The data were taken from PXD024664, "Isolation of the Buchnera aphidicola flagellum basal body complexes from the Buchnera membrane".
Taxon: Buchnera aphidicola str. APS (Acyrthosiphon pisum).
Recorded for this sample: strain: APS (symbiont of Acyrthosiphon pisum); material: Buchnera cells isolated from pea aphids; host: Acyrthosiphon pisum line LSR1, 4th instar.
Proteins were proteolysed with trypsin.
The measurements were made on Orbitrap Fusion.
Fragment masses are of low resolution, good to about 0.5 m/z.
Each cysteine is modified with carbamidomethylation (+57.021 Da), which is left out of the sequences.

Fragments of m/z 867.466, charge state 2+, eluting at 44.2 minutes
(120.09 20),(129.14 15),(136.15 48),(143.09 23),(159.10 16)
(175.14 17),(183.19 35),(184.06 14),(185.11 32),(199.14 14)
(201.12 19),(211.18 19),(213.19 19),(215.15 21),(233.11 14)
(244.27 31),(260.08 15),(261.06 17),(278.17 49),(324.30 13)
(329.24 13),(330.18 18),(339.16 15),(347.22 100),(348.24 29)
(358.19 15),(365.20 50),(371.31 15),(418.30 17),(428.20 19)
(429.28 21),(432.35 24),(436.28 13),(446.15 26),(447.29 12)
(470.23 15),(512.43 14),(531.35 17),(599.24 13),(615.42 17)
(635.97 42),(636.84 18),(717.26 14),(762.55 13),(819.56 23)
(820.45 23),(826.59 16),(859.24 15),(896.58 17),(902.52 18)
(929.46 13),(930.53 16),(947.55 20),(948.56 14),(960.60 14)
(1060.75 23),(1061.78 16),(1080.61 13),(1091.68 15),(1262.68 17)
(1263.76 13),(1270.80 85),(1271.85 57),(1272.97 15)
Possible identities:
  YNSVPLLQGFGISNPK 99%
Modified residues: none | Monoisotopic mass: 1732.9148 Da | Explained intensity: 44% | Cleavages seen: 10 of 15 | Residues the ladder does not order: Y1-N2, P5-L6, G11-S13, P15-K16
Fragment ions: 120.09 (Imm-F), 129.14 (y(1)-H2O), 244.27 (y(2)), 278.17 (b(2)), 347.22 (b(3)-H2O), 358.19 (y(3)), 365.20 (b(3)), 436.28 (a(4)), 615.42 (y(6)), 635.97 (y(12)++), 762.55 (y(7)), 819.56 (y(8)), 930.53 (y(9)-NH3), 947.55 (y(9)), 948.56 (y(9) iso1), 1060.75 (y(10)), 1061.78 (y(10) iso1), 1091.68 (a(10)), 1270.80 (y(12)), 1271.85 (y(12) iso1)